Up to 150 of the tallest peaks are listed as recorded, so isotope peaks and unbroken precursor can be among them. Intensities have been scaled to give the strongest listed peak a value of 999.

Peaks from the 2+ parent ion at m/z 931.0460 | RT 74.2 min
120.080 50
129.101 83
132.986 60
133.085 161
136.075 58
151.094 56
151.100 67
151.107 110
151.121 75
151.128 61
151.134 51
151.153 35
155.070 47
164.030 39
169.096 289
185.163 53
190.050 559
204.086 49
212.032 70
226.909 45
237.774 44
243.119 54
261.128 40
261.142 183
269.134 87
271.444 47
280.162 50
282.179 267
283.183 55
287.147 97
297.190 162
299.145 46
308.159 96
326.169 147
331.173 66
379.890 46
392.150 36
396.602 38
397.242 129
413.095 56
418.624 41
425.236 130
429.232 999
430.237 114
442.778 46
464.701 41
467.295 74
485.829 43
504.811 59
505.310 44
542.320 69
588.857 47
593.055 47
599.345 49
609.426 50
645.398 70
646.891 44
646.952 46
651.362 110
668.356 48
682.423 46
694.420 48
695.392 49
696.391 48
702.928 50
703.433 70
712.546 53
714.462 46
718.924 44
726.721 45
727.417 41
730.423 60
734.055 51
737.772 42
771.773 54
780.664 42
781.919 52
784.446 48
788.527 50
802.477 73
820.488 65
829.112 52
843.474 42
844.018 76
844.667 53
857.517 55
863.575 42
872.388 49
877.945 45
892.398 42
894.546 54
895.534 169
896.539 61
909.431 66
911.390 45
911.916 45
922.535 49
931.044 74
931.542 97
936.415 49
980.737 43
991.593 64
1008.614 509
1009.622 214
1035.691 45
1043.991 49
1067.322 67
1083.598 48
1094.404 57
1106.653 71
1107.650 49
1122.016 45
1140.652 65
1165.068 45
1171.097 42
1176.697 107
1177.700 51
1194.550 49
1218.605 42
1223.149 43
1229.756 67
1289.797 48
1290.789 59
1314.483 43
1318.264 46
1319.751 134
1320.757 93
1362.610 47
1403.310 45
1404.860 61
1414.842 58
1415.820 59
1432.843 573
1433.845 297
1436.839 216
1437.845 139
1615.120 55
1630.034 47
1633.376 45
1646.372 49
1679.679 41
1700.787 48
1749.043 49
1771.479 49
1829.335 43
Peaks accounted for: y2 +LE = 261.142, y4 +PA = 429.232, y5 +I = 542.320, y11 = 1140.652, y14 +PAK = 1436.839, y14 2+ = 718.924, b3 +[-17.0265]-QTL = 326.169, b4 +V = 425.236, b8 = 820.488, b11 +ASK = 1106.653, b13 +NV = 1319.751, b14 +I = 1432.843, b17 2+ +PAL = 857.517, b3-H2O = 308.159, b8-H2O = 802.477, b14-H2O = 1414.842, b14-NH3 = 1415.820, a4 = 397.242, a14 = 1404.860, p-NH3 2+ = 922.535, p 2+ = 931.044, internal IPA = 282.179, internal PAK = 297.190, internal PAKVA = 467.295, internal IPA isotope = 283.183, y4 isotope = 430.237, p 2+ isotope = 931.542, b11 isotope = 1107.650, b13 isotope = 1320.757, b14 isotope = 1433.845, y14 isotope = 1437.845
Peptide call: [-17.0265]-QTLVPAKVASKNVIPALE, firm, 99%
Mods: cyclisation to pyroglutamate on the N-terminus | Formula: C85H145N21O25 | Intensity explained: 38% | Bonds covered: 9 of 17 | Measured neutral mass: 1860.077 Da | Stretches of unproven order: Q1-L3, P5-K7, A9-K11, N12-V13, P15-A16

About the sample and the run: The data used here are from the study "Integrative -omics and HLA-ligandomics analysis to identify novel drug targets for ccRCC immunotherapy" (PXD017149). The biological source of the sample is Homo sapiens. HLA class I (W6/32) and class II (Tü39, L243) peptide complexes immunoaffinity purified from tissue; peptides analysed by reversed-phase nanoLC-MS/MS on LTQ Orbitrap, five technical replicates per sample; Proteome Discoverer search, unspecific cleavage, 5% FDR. The sample: material: tumor tissue; clinical group: clear cell renal cell carcinoma; extract: HLA class II peptides (Tü39 and L243 immunoprecipitation). Prep note: protease digestion skipped. Fragmentation: HCD; instrument: LTQ Orbitrap.